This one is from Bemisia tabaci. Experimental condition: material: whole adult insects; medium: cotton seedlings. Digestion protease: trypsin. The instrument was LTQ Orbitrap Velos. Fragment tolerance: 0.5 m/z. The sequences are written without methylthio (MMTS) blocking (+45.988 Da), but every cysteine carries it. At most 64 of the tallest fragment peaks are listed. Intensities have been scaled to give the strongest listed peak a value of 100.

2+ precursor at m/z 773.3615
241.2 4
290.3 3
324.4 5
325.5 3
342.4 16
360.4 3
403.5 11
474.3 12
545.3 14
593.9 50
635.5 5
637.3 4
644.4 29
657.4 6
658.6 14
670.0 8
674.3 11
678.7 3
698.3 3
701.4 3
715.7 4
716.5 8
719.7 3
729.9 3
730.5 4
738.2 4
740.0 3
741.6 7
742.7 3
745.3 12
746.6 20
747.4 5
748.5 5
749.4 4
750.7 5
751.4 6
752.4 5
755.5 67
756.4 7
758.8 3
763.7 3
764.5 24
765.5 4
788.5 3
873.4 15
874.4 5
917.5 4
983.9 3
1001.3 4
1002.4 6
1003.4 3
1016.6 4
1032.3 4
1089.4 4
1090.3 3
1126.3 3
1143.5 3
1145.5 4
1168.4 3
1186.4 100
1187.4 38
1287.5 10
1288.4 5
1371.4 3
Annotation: 241.2 b3-H2O; 474.3 y4; 545.3 y5; 593.9 y11++; 644.4 y12++; 674.3 y6; 716.5 y14++; 745.3 y7; 764.5 parent-H2O++; 873.4 y8; 874.4 y8 isotope; 1001.3 b10; 1002.4 y9; 1003.4 y9 isotope; 1089.4 y10; 1090.3 y10 isotope; 1143.5 b12; 1168.4 y11-H2O; 1186.4 y11; 1187.4 y11 isotope; 1287.5 y12; 1288.4 y12 isotope
Top candidate: NGSTPSEQAEAALDR (99%)
Mods: none | Chemical formula: C61H100N20O27 | Monoisotopic mass: 1544.7067 Da | Error: +1.1 ppm | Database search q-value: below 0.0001 | From protein: Transaldolase (BEMITA_LOCUS5308, A0A7S5HG88) | Species: Bemisia tabaci | Observed mass: 1544.708 Da